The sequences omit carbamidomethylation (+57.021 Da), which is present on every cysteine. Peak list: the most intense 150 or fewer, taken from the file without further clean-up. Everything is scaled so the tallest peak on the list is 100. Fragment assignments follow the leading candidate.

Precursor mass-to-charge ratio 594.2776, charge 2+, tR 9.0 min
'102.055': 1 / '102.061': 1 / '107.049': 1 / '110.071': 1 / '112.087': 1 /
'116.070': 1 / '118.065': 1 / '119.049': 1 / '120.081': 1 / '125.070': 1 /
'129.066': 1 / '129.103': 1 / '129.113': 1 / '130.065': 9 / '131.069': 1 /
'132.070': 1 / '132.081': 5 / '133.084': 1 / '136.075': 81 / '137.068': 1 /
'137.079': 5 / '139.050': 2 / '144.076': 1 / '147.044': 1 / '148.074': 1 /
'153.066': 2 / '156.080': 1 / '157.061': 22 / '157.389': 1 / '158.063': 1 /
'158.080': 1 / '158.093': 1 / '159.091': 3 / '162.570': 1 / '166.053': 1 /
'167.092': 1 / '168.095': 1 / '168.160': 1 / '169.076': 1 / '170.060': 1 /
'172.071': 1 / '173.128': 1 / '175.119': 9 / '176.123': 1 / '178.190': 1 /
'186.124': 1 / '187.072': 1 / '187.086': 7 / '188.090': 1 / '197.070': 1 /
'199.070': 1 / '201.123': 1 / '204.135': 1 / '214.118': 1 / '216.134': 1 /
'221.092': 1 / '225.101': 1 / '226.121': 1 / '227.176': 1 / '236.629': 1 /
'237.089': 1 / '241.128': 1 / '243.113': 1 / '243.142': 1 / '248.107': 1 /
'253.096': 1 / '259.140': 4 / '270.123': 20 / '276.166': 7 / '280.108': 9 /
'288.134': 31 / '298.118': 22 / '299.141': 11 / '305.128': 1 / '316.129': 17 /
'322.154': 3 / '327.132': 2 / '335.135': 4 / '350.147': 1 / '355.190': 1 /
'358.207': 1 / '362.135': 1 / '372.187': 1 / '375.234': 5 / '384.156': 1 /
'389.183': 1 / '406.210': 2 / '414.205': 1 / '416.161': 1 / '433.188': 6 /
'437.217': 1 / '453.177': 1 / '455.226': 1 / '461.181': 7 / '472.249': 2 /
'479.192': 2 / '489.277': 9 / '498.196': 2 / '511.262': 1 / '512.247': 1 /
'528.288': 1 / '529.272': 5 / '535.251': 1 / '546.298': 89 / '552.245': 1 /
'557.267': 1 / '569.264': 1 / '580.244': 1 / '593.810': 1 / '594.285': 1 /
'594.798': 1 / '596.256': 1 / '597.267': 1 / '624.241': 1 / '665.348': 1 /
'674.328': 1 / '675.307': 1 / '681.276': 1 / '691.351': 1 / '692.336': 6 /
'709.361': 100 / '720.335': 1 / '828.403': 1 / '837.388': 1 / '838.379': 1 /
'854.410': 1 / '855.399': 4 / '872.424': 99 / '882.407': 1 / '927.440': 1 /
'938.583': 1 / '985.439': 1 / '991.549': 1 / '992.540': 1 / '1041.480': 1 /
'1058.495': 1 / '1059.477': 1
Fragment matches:
y(6): 709.361
y(7): 872.424
y(5): 546.298
imm(Y): 136.075
a(2): 288.134
b(2)-H2O: 298.118
b(2): 316.129
int YY-CO: 299.141
y(1): 175.119
y(4): 489.277
y(2): 276.166
b(3)-H2O: 461.181
y(6)-NH3: 692.336
y(5)-NH3: 529.272
y(3): 375.234
imm(Y) M+1: 137.079
y(7)-NH3: 855.399
y(2)-NH3: 259.140
int YGN: 335.135
imm(W): 159.091
int WY-CO: 322.154
int YY: 327.132
b(3): 479.192
int YYGN: 498.196
y(4)-NH3: 472.249
y(8)-NH3: 1041.480
y(3)-NH3: 358.207
a(1): 102.055
int GN: 172.071
int GNVT: 372.187
int YYG: 384.156
y(7)-H2O: 854.410
y(1)-NH3: 158.093
int YG: 221.092
int WY: 350.147
y(8): 1058.495
y(6)-H2O: 691.351
y(5)-H2O: 528.288
int NV-CO: 186.124
int VT: 201.123
b(4)-H2O: 624.241
imm(R-NH3): 112.087
int VT-CO: 173.128
int GN-CO: 144.076
int NV: 214.118
y(1) M+1: 176.123
y(4)-NH3++: 236.629
imm(R): 129.113
Potential peptides:
#1 EWYYGNVTR, probability 0.99
PTMs: none | Intensity explained: 82% | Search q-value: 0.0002 | Observed mass: 1186.541 Da | Order not fixed by the main ion series: none

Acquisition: The proteins were cleaved with trypsin. Acquisition instrument: Orbitrap Fusion Lumos.